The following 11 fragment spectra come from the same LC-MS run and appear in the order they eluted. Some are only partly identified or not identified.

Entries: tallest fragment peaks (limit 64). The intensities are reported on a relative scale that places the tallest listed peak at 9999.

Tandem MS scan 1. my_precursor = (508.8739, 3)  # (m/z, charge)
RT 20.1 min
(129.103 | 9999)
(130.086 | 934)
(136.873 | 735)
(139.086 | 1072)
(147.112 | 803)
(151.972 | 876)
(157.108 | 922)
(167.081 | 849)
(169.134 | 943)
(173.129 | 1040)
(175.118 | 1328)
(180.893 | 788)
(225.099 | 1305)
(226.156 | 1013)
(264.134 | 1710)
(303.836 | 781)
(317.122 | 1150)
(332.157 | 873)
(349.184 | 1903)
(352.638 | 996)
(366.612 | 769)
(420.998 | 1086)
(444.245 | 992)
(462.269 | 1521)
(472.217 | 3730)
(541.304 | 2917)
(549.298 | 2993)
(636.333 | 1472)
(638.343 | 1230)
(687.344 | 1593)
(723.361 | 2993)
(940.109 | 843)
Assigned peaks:
175.118  y1
349.184  y3
462.269  y4
549.298  y5
636.333  y6
723.361  y7
225.099  b2
157.108  y1-H2O
332.157  y3-NH3
317.122  b6-H3PO4++
352.638  b7-H3PO4++
Candidate sequences:
#1 SHSHDS(ph)ASSSLSSR 0.50
#2 SHS(ph)HDSASSSLSSR 0.45

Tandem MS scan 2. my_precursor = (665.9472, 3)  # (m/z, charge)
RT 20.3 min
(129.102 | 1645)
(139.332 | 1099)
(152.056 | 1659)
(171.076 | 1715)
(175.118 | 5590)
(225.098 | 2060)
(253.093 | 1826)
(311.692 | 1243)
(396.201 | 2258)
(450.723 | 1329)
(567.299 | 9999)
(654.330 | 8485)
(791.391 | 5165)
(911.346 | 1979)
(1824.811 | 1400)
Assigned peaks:
175.118  y1
567.299  y5
654.330  y6
791.391  y7
396.201  y7++
171.076  b2-H2O
225.098  HS internal
253.093  HD internal
Candidate sequences:
#1 STANHDSES(ph)PVHSPSAHR 0.20
#2 S(ph)TANHDSESPVHSPSAHR 0.20
#3 ST(ph)ANHDSESPVHSPSAHR 0.10
#4 STANHDS(ph)ESPVHSPSAHR 0.05

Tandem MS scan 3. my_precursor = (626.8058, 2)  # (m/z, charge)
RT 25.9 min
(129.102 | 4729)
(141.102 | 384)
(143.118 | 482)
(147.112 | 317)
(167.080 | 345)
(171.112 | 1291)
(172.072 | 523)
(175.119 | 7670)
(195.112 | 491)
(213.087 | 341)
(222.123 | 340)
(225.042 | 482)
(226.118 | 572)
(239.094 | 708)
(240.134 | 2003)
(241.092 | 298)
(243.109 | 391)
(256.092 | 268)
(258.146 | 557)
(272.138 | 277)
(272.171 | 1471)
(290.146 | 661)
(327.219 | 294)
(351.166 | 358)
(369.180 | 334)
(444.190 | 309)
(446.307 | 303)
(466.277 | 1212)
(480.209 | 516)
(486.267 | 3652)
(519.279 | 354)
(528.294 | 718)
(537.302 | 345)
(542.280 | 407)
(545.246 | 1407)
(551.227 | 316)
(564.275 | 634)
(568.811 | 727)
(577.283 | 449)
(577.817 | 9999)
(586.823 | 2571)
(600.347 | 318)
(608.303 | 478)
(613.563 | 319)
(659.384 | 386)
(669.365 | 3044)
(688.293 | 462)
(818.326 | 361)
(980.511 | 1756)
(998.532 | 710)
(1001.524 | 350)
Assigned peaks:
175.119  y1
290.146  y2
486.267  y4
171.112  b2
258.146  b3
600.347  b6
272.138  y2-H2O
240.134  b3-H2O
669.365  b7-H3PO4
980.511  b10-H3PO4
143.118  a2
577.817  parent-H3PO4++
Candidate sequences:
#1 VASVSRS(ph)PVDR 0.99
Elemental formula: C48H86N17O20P; Precursor mass error: -0.2 ppm; Cleavages seen: 6 of 10

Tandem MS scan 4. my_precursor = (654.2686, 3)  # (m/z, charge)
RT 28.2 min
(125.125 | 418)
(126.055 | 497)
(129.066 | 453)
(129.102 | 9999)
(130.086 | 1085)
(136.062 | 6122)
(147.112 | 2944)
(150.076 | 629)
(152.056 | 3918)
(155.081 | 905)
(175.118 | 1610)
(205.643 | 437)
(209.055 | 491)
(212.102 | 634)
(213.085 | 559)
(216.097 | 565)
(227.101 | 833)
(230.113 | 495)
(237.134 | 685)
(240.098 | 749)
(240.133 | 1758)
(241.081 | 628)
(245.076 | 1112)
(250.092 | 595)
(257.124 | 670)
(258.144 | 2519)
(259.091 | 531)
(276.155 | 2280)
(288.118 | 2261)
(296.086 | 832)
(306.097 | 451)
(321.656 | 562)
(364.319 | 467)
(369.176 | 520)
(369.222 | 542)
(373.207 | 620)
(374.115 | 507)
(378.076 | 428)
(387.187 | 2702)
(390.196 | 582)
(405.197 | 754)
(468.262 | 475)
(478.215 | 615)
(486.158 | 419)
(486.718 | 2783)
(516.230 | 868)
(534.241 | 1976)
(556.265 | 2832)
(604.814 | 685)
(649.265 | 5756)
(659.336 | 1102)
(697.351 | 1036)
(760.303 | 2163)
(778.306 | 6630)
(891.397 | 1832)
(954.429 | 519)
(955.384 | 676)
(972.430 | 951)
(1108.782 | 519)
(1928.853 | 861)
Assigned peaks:
147.112  y1
276.155  y2
405.197  y3
534.241  y4
649.265  y5
778.306  y6
891.397  y7
129.102  b2++
659.336  b6
955.384  b8
130.086  y1-NH3
258.144  y2-H2O
387.187  y3-H2O
516.230  y4-H2O
760.303  y6-H2O
321.656  b6-NH3++
972.430  b9-H3PO4
486.718  b9-H3PO4++
241.081  EE-H2O internal
245.076  ED internal
259.091  EE internal
288.118  ASE internal
Candidate sequences:
#1 KKASEDES(ph)DLEDEEEK 0.90
#2 KKAS(ph)EDESDLEDEEEK 0.10
Elemental formula: C75H122N19O40P; Precursor mass error: +0.3 ppm; Cleavages seen: 10 of 15

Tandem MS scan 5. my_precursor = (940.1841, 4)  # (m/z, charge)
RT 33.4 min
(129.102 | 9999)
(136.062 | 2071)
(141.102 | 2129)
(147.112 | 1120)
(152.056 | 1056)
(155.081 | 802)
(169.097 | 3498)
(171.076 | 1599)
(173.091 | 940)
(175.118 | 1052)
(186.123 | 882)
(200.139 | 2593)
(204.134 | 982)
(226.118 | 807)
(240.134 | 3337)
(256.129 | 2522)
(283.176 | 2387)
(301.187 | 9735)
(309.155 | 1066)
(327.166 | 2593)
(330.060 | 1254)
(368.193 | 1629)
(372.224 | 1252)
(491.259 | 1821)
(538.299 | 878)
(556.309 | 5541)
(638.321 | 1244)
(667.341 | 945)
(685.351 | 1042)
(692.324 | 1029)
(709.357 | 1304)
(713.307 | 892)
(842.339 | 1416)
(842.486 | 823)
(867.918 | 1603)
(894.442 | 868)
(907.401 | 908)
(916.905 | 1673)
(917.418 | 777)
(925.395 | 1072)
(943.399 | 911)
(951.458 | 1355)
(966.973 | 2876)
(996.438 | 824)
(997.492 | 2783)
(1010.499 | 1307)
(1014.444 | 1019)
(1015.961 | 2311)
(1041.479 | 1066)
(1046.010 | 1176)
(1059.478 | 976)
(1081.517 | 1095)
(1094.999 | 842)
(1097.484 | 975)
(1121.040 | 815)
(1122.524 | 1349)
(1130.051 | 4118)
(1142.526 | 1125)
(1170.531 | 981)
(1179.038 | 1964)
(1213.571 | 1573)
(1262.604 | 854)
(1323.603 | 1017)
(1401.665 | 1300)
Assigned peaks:
147.112  y1
204.134  y2
301.187  y3
372.224  y4
556.309  y6
685.351  y7
997.492  y10
916.905  y17++
1015.961  y19++
1059.478  y20++
1094.999  y21++
1179.038  y23++
200.139  b2
1041.479  b10
1142.526  b11
1213.571  b12
129.102  y1-H2O
186.123  y2-H2O
283.176  y3-H2O
538.299  y6-H2O
667.341  y7-H2O
867.918  y17-H3PO4++
966.973  y19-H3PO4++
1010.499  y20-H3PO4++
1046.010  y21-H3PO4++
1081.517  y22-H3PO4++
1130.051  y23-H3PO4++
1170.531  y23-NH3++
692.324  b14-H2O++
141.102  PA-CO internal
155.081  PG internal
169.097  PA internal
173.091  TA internal
226.118  PQ internal
240.134  PAA internal
256.129  SPA internal
309.155  TPQ-H2O internal
327.166  TPQ internal
368.193  PAAQ internal
Candidate sequences:
#1 AKPAAQSEEETATSPAASPTPQSAERS(ph)PSQEPSAPGK 0.70
#2 AKPAAQSEEETATSPAASPTPQS(ph)AERSPSQEPSAPGK 0.15
Apparently also in the isolation window: DVGGNNGGSGNGGGAAFSQTR (2+), giving y1 175.118, y4 491.259, y5 638.321, y6 709.357, y9 894.442, y10 951.458, y12 1122.524, y15 1323.603

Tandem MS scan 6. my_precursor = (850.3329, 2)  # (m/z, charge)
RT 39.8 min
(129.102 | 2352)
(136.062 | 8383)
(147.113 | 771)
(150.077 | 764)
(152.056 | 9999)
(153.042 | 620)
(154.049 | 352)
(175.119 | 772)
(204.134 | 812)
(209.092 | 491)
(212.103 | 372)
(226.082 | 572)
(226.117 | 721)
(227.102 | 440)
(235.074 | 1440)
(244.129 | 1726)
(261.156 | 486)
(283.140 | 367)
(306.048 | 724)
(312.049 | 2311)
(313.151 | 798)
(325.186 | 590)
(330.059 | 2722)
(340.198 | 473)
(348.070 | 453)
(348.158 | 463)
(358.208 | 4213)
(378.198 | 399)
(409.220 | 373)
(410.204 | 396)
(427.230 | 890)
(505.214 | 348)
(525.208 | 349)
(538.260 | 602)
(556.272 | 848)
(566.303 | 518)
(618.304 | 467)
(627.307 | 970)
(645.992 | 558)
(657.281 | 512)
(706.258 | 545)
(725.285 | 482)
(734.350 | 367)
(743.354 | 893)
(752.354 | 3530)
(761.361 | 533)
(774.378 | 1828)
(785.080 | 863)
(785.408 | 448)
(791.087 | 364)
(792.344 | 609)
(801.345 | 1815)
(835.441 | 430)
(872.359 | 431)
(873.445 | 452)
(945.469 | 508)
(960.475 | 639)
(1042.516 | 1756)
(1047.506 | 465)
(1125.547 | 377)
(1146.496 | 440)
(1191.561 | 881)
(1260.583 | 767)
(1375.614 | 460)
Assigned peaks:
147.113  y1
204.134  y2
261.156  y3
358.208  y4
525.208  y5
725.285  y7
872.359  y8
244.129  b2
129.102  y1-H2O
340.198  y4-H2O
427.230  y5-H3PO4
556.272  y6-H3PO4
627.307  y7-H3PO4
774.378  y8-H3PO4
873.445  y9-H3PO4
960.475  y10-H3PO4
1047.506  y11-H3PO4
1191.561  y13-H3PO4
226.117  b2-H2O
227.102  b2-NH3
313.151  b3-H3PO4
801.345  parent-H3PO4++
212.103  PGG internal
Candidate sequences:
#1 KDS(ph)GSSSVFAES(ph)PGGK 0.90
#2 KDSGS(ph)SSVFAES(ph)PGGK 0.05
Elemental formula: C64H104N18O32P2; Precursor mass error: -1.6 ppm; Cleavages seen: 8 of 15

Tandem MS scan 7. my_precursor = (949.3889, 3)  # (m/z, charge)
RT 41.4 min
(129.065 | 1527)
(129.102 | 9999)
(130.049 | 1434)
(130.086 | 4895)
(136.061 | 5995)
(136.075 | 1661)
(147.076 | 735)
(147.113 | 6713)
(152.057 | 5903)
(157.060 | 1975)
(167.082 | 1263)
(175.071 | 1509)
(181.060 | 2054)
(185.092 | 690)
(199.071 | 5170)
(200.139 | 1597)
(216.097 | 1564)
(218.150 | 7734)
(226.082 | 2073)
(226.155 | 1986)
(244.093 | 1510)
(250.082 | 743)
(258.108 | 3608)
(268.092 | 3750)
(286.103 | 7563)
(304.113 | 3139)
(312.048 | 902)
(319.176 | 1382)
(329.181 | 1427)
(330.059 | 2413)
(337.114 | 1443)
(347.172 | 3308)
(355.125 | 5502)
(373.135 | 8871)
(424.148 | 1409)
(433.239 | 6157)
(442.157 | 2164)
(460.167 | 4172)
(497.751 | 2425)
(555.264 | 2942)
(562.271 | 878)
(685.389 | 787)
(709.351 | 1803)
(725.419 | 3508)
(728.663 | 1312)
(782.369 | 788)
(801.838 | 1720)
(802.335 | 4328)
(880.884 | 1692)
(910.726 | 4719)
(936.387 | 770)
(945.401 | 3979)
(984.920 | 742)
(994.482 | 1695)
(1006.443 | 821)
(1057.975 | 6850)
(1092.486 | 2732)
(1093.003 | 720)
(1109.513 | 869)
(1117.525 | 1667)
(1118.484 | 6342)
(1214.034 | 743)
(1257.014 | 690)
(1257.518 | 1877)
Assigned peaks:
147.113  y1
218.150  y2
433.239  y4
709.351  y6
994.482  y8
497.751  y8++
1109.513  y9
555.264  y9++
880.884  y14++
945.401  y15++
1057.975  y17++
130.049  b1
304.113  b3
129.102  y1-H2O
130.086  y1-NH3
200.139  y2-H2O
329.181  y3-NH3
1092.486  y9-NH3
936.387  y15-H2O++
199.071  b2-H2O
286.103  b3-H2O
373.135  b4-H2O
460.167  b5-H2O
147.076  SS-CO internal
157.060  SS-H2O internal
175.071  SS internal
216.097  SQ internal
226.155  PK internal
136.075  Imm-Y
Candidate sequences:
#1 (ac)-SSSSSSS(ph)PKEETYEEDREFESQAK 0.75
#2 (ac)-SSSS(ph)SSSPKEETYEEDREFESQAK 0.05

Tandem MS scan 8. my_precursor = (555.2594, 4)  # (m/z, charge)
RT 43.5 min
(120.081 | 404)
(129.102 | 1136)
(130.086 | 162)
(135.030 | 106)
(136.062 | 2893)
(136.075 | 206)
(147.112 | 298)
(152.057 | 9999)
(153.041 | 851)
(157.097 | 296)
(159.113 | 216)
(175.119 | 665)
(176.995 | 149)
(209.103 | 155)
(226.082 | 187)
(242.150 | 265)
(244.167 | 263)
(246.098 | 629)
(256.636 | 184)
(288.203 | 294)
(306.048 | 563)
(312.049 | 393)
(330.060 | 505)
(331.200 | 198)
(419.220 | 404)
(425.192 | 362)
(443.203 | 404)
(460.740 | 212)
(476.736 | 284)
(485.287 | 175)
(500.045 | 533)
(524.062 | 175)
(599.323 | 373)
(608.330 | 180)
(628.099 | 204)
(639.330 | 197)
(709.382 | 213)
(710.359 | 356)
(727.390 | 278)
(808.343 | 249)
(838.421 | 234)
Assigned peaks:
147.112  y1
244.167  y2
331.200  y3
209.103  b2
443.203  b4
639.330  b6
710.359  b7
129.102  y1-H2O
130.086  y1-NH3
157.097  y3-H2O++
425.192  b4-H2O
120.081  Imm-F
Candidate sequences:
#1 HAFSPVAS(ph)VESASGETLHSPK 0.25
#2 HAFSPVASVESASGETLHS(ph)PK 0.20
#3 HAFSPVASVESAS(ph)GETLHSPK 0.20
#4 HAFSPVASVES(ph)ASGETLHSPK 0.15

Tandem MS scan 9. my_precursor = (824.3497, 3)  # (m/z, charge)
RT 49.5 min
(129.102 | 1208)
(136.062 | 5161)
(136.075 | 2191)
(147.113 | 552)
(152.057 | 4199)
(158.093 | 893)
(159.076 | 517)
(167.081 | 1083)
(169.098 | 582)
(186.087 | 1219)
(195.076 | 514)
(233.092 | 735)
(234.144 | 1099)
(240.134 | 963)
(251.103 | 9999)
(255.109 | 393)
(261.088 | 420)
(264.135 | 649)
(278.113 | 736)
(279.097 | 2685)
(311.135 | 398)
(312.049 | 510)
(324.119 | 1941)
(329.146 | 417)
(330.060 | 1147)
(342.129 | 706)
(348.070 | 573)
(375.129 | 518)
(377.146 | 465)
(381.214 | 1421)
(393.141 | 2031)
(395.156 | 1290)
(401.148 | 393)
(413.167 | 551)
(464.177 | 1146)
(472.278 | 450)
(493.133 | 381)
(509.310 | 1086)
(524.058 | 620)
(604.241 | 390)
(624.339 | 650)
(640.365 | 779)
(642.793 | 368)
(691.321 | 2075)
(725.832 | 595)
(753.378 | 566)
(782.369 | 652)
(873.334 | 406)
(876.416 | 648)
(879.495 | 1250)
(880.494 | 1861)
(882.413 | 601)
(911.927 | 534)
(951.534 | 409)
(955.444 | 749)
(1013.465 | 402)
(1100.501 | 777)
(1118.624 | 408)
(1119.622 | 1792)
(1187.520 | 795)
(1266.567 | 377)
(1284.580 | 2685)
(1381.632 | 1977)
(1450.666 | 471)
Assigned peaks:
147.113  y1
234.144  y2
381.214  y3
509.310  y4
624.339  y5
753.378  y6
882.413  y7
1013.465  y8
1100.501  y9
1187.520  y10
1284.580  y11
642.793  y11++
1381.632  y12
691.321  y12++
279.097  b2
393.141  b3
464.177  b4
129.102  y1-H2O
1266.567  y11-H2O
1450.666  y13-H3PO4
725.832  y13-H3PO4++
782.369  y14-H3PO4++
876.416  y16-H3PO4++
911.927  y17-H3PO4++
955.444  y18-H3PO4++
261.088  b2-H2O
375.129  b3-H2O
604.241  b6-H2O
251.103  a2
158.093  NA-CO internal
159.076  AS internal
186.087  NA internal
278.113  YN internal
136.075  Imm-Y
Candidate sequences:
#1 DYNASASTIS(ph)PPSSMEEDKFSK 0.99
Elemental formula: C101H156N25O43PS; Precursor mass error: +1.0 ppm; Cleavages seen: 15 of 21

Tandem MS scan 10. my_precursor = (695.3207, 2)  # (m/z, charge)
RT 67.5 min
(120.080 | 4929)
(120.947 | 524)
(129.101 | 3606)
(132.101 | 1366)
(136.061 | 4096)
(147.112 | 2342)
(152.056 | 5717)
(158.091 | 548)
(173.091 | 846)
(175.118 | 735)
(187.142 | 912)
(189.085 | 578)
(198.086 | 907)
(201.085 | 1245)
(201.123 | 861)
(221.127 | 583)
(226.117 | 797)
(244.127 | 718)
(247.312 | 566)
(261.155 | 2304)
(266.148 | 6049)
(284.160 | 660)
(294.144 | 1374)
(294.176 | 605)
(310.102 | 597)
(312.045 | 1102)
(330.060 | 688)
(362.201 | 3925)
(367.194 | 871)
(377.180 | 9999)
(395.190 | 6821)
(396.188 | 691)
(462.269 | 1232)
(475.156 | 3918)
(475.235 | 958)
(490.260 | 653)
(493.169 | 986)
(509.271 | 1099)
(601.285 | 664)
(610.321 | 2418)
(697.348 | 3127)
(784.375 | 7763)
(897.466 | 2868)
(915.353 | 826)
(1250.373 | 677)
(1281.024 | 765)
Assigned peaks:
147.112  y1
261.155  y2
362.201  y3
509.271  y4
610.321  y5
697.348  y6
784.375  y7
897.466  y8
493.169  b4
129.101  y1-H2O
244.127  y2-NH3
294.144  b3-H3PO4
395.190  b4-H3PO4
475.156  b4-H2O
189.085  ST internal
201.123  LS internal
120.080  Imm-F
Candidate sequences:
#1 (pyro)-QS(ph)LTLSSTFTNK 0.98
Elemental formula: C57H93N14O24P; Precursor mass error: +3.1 ppm; Cleavages seen: 8 of 11

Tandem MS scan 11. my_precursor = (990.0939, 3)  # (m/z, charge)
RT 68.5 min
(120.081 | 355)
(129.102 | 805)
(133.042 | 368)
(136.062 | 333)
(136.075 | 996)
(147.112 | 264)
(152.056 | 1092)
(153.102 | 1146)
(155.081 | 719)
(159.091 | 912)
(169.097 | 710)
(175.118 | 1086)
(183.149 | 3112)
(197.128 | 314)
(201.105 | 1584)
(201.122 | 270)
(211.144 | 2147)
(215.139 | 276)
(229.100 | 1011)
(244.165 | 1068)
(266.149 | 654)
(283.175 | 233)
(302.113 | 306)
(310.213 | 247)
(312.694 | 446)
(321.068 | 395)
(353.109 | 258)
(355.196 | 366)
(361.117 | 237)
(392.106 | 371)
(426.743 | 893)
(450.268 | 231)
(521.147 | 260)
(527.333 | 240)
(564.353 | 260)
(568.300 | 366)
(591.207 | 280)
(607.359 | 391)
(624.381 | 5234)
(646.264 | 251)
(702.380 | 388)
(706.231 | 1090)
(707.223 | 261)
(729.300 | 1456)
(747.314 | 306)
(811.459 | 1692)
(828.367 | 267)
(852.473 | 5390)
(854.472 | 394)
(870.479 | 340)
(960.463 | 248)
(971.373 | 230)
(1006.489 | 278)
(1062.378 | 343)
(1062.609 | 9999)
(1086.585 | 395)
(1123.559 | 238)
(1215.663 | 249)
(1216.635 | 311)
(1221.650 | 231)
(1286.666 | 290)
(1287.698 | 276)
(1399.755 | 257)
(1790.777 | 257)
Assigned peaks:
175.118  y1
527.333  y5
624.381  y6
312.694  y6++
852.473  y8
426.743  y8++
1062.609  y10
607.359  y6-NH3
155.081  PG internal
183.149  PL-CO internal
197.128  VP internal
201.105  PM-CO internal
211.144  PL internal
229.100  PM internal
302.113  WD internal
310.213  VPL internal
450.268  PGPVV internal
136.075  Imm-Y
159.091  Imm-W
Candidate sequences:
#1 GSWDS(ph)QQDGSGYESDGAVPLPMPGPVVR 0.20
#2 GSWDSQQDGSGYES(ph)DGAVPLPMPGPVVR 0.15
#3 GS(ph)WDSQQDGSGYESDGAVPLPMPGPVVR 0.10
#4 GSWDSQQDGS(ph)GYESDGAVPLPMPGPVVR 0.05

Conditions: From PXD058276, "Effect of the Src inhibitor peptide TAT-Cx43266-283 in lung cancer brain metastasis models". The sample comes from Mus musculus. The study tests whether the Src inhibitor peptide TAT-Cx43266-283 acts against lung cancer brain metastasis, using cancer stem cells from the murine LLC lung cancer line in vitro and as intracranial implants in immunocompetent mice. Phosphoproteomics of cells or brain tumour tissue was used to find signalling pathways changed by the peptide. Cleavage enzyme: trypsin. Data acquired on Q Exactive.